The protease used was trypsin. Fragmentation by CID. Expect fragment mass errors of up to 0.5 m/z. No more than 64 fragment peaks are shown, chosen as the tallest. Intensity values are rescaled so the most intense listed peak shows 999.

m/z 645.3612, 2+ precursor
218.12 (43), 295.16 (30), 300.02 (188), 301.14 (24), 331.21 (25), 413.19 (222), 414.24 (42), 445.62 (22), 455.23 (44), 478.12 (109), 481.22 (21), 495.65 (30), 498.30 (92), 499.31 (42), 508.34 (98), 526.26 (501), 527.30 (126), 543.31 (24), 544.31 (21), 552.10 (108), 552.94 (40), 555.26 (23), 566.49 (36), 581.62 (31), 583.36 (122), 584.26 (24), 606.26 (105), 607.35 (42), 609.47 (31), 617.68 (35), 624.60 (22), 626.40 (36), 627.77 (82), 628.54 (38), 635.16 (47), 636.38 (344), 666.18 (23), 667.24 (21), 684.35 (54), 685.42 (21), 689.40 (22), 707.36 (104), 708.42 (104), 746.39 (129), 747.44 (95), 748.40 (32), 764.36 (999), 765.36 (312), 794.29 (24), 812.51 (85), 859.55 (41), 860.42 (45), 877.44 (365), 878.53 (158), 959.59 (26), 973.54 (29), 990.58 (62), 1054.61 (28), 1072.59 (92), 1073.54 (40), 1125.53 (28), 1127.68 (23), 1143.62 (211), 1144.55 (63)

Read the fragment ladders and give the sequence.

The precursor ion (m/z 645.3612, charge 2+) has a neutral mass of 1288.708 Da.

Take water plus a proton (19.018) as the start and read the y series from the C-terminus:
y2 218.12: +199.10 = a gap, perhaps A + K/Q
y3 331.21: +113.09 = L/I
y4 478.12: +146.91 = perhaps F, or M(+15.99)
y5 606.26: +128.14 = K/Q
y6 707.36: +101.10 = T
y7 764.36: +57.00 = G
y8 877.44: +113.08 = L/I
y9 990.58: +113.14 = L/I
Subtracting the last y ion from MH+: 299.14 = a gap, perhaps L/I + W

b ions in order from the N-terminus, measured from a proton (1.007):
b ion 300.02: +299.01 = a gap, perhaps L/I + W
b ion 413.19: +113.17 = L/I
b ion 526.26: +113.07 = L/I
b ion 583.36: +57.10 = G
b ion 684.35: +100.99 = T
b ion 812.51: +128.16 = K/Q
b ion 959.59: +147.08 = perhaps F, or M(+15.99)
b ion 1072.59: +113.00 = L/I
b ion 1143.62: +71.03 = A
Step from the final b ion to the whole peptide (MH+ - H2O): 128.08 = K/Q

Result: (299.01 Da)LLGT(K/Q)(147.08 Da)LA(K/Q), incomplete where a mass is shown. L stands for leucine or isoleucine, which have the same mass.

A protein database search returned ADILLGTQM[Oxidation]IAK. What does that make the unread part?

ADI weighs 299.148, for the gap of 299.01.
M[Oxidation] weighs 147.035, for the gap of 147.08.
Total: 1288.706 Da calculated, 1288.708 Da from the precursor.

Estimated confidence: confident, 99%
Ion assignments:
218.12,y(2)
300.02,b(3)
331.21,y(3)
413.19,b(4)
414.24,b(4) 13C
478.12,y(4)
498.30,a(5)
508.34,b(5)-H2O
526.26,b(5)
527.30,b(5) 13C
583.36,b(6)
584.26,b(6) 13C
606.26,y(5)
607.35,y(5) 13C
636.38,parent-H2O^2
684.35,b(7)
685.42,b(7) 13C
689.40,y(6)-H2O
707.36,y(6)
746.39,y(7)-H2O
764.36,y(7)
765.36,y(7) 13C
812.51,b(8)
860.42,y(8)-NH3
877.44,y(8)
878.53,y(8) 13C
959.59,b(9)
973.54,y(9)-NH3
990.58,y(9)
1054.61,b(10)-H2O
1072.59,b(10)
1073.54,b(10) 13C
1125.53,b(11)-H2O
1143.62,b(11)
1144.55,b(11) 13C